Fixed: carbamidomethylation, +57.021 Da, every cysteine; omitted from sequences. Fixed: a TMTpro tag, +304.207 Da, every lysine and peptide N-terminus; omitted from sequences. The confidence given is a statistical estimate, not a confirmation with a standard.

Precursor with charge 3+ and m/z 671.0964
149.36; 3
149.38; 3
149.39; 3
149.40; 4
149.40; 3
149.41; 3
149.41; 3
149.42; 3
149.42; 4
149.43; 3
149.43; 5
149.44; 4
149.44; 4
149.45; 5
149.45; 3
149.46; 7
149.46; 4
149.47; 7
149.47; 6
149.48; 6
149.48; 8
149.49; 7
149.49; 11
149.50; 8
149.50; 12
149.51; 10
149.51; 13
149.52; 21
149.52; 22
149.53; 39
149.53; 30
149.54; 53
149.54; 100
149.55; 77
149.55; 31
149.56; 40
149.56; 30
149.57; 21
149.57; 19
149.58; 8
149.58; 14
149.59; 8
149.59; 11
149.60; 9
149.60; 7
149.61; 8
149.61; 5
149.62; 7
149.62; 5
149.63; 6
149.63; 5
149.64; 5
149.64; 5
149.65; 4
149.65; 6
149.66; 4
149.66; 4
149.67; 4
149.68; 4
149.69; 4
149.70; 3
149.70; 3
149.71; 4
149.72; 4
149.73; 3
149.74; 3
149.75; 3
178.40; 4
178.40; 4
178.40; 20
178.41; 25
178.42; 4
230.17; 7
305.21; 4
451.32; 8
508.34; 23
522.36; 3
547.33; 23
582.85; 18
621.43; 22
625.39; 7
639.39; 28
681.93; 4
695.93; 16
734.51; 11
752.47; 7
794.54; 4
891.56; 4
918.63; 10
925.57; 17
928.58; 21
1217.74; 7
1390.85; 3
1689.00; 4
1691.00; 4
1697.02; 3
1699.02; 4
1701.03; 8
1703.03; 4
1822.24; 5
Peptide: GKPSDALILGK
Probability: 99%
Chemical formula: C73[13C]21H162N16[15N]6O24
Monoisotopic mass: 2010.2659 Da
Error: +0.7 ppm
Intensity explained: 16%
Protein's organism: Homo sapiens
Cleavage: one end was not made by the enzyme
Residues the ladder does not order: G1-K2, P3-D5
Matched peaks:
639.39  b7 2+
547.33  b5 2+
508.34  y2
621.43  y3
582.85  b6 2+
695.93  b8 2+
734.51  y4
918.63  y6
451.32  y1
752.47  b9 2+
1217.74  y9
794.54  b2
305.21  whole tag
1390.85  b8

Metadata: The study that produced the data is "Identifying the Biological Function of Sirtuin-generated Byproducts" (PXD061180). Organism(s): Homo sapiens. Sample conditions: strain: HCT116; material: cell lysate; extract: soluble fraction after 48-58 °C heat gradient; multiplexed treatments: water control, O-acetyl-ADP-ribose, ADP-ribose, nicotinamide, NAD, AMP (1 mM each). The protease here was trypsin. Which instrument and fragmentation? Orbitrap Fusion Lumos and HCD.